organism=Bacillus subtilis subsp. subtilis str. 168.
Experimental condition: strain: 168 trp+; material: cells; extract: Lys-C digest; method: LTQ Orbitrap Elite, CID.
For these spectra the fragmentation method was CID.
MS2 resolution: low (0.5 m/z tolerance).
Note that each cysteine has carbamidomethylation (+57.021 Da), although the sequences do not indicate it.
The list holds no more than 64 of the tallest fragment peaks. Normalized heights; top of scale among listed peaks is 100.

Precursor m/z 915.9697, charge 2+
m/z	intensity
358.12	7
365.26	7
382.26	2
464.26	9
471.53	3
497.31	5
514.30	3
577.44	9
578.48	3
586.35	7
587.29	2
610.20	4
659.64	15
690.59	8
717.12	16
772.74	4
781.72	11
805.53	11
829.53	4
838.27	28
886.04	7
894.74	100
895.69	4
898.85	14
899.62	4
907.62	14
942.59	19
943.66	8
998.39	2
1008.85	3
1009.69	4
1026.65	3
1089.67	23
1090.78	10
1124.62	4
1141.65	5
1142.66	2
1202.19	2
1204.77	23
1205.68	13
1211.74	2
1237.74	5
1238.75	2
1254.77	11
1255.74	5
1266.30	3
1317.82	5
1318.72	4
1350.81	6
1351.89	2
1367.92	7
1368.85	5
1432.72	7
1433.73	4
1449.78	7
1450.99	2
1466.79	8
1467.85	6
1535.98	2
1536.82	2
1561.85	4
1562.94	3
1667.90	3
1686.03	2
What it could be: {"(+43.01)-ILEDLDFHDIIVSMK": 0.80}
Fragment annotation: 365.26 is y3; 464.26 is y4; 514.30 is b4; 577.44 is y5; 578.48 is y5 13C; 659.64 is y11 2+; 690.59 is y6; 717.12 is y12 2+; 781.72 is y13 2+; 805.53 is y7; 838.27 is y14 2+; 942.59 is y8; 943.66 is y8 13C; 1026.65 is b8; 1089.67 is y9; 1090.78 is y9 13C; 1141.65 is b9; 1142.66 is b9 13C; 1204.77 is y10; 1205.68 is y10 13C; 1254.77 is b10; 1255.74 is b10 13C; 1317.82 is y11; 1318.72 is y11 13C; 1367.92 is b11; 1368.85 is b11 13C; 1432.72 is y12; 1433.73 is y12 13C; 1466.79 is b12; 1467.85 is b12 13C; 1535.98 is b13-H2O; 1561.85 is y13; 1562.94 is y13 13C